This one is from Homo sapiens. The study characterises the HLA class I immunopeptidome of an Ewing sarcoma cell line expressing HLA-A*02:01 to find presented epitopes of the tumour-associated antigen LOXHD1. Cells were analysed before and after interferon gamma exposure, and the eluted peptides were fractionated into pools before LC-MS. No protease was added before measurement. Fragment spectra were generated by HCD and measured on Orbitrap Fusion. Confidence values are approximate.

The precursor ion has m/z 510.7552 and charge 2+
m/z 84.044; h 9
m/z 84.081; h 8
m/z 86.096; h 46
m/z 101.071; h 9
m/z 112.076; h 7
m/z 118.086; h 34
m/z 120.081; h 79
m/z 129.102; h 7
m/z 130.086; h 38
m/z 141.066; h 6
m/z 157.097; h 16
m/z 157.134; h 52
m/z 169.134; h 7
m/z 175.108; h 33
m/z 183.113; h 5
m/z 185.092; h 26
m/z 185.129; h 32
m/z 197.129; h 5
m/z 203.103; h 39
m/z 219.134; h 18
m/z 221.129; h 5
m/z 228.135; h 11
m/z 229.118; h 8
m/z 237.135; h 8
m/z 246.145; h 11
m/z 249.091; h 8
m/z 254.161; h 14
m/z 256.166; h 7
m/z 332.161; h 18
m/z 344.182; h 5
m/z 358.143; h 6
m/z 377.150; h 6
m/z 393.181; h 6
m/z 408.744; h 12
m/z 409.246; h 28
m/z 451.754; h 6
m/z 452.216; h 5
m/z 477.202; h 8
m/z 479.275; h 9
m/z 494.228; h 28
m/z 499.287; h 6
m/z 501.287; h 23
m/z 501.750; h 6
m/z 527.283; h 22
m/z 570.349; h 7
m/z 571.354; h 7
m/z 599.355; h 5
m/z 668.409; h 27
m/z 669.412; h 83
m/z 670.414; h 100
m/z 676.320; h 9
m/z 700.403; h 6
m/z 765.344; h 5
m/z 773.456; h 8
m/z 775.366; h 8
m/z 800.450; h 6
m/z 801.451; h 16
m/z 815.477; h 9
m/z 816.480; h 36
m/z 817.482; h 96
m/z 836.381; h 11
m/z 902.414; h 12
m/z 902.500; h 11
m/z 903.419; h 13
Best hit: ALADGVTM(ox)QV
Reliability: very high, 99%
Other contenders: nothing close
Chemical formula: C42H73N11O16S
Mass error: +0.1 ppm
Share of listed intensity explained: 28%
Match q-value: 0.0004
Species: Homo sapiens
Observed mass: 1019.496 Da
Order not fixed by the main ion series: A1-L2, D4-V6
Labelled peaks: [(157.134, "a2"), (86.096, "immonium L/I"), (118.086, "y1"), (185.129, "b2"), (494.228, "y4"), (527.283, "b6"), (903.419, "b9"), (228.135, "y2-H2O"), (836.381, "y8"), (246.145, "y2"), (84.044, "immonium Q-NH3"), (101.071, "immonium Q"), (229.118, "y2-NH3"), (775.366, "b8"), (477.202, "y4-NH3"), (256.166, "b3"), (393.181, "y3"), (501.750, "prec-H2O++"), (377.150, "int. TM(ox)Q"), (499.287, "a6"), (765.344, "y7")]